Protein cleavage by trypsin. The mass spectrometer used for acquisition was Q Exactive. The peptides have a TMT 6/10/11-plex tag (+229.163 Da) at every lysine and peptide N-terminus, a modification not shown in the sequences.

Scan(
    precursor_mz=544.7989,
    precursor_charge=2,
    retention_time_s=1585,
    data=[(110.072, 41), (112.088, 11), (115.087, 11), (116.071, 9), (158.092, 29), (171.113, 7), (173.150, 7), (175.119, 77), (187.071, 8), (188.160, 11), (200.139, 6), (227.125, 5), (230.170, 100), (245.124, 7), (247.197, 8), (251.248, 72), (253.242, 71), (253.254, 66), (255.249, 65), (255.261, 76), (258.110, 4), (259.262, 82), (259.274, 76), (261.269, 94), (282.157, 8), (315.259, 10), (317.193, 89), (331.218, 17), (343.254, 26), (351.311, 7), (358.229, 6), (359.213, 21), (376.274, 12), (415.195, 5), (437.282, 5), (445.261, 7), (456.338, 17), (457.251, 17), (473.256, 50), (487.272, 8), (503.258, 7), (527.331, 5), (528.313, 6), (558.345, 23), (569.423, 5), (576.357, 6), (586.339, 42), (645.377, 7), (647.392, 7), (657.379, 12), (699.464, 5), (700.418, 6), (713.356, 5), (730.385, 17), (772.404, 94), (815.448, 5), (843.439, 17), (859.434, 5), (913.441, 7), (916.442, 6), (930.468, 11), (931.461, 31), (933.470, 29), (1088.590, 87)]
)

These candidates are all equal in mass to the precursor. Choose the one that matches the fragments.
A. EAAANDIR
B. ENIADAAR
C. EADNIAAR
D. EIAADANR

The answer is ENIADAAR, option B.

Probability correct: 0.99
Explained peaks:
ion	m/z
immonium R-NH3	112.09
y1-NH3	158.09
y1	175.12
intact tag	230.17
internal ADA	258.11
y3	317.19
a1	331.22
b1	359.21
y4-NH3	415.20
a2	445.26
b2	473.26
y5	503.26
a3	558.35
b3	586.34
b4	657.38
y7-NH3	713.36
y7	730.39
b5	772.40
a6	815.45
b6	843.44
precursor	1088.59